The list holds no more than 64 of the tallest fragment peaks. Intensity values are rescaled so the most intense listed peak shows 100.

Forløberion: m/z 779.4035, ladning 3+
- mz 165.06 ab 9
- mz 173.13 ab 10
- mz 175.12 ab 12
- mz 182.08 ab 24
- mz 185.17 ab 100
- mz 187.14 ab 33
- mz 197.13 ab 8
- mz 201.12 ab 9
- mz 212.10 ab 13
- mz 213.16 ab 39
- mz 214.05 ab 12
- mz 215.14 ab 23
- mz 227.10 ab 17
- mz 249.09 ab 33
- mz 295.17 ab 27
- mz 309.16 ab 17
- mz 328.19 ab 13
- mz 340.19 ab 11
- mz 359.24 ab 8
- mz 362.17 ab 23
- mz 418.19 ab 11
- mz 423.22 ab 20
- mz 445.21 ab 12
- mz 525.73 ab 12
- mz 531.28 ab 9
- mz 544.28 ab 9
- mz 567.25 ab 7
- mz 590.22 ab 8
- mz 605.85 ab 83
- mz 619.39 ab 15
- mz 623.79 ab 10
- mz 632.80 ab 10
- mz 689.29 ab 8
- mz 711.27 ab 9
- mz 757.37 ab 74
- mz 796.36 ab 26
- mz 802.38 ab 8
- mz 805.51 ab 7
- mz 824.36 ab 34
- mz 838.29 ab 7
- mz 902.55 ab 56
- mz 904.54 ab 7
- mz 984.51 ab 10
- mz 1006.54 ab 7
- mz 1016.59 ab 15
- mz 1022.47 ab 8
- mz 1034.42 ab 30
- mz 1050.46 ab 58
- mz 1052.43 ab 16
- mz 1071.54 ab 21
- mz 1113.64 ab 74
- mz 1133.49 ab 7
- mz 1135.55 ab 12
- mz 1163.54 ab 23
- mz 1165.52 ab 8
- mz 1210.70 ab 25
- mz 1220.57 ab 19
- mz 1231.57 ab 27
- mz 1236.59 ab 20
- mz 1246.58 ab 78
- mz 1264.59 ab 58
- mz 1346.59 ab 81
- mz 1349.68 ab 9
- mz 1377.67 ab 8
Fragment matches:
m/z 175.12: y1
m/z 359.24: y3
m/z 619.39: y5
m/z 902.55: y8
m/z 1016.59: y9
m/z 1113.64: y10
m/z 1210.70: y11
m/z 605.85: y11^2
m/z 249.09: b2
m/z 362.17: b3
m/z 309.16: int. NPP
Sequence: TM(ox)LYSITADNPPNPSVFIALR (confidence 90%)
Modifications: oxidation on M2
Elemental formula: C105H166N26O32S
Calculated monoisotopic mass: 2335.1882 Da
Precursor mass error: +0.2 ppm
Explained intensity: 24%
Backbone bonds with an ion: 9 of 20
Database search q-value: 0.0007

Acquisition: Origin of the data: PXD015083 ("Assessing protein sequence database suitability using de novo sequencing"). Conditions of this sample: organism: Leucoraja erinacea (little skate); material: ampullae of Lorenzini hydrogel; extract: tryptic digest, MCX solid phase extraction. The enzyme used for digestion was trypsin. Fragmentation: HCD.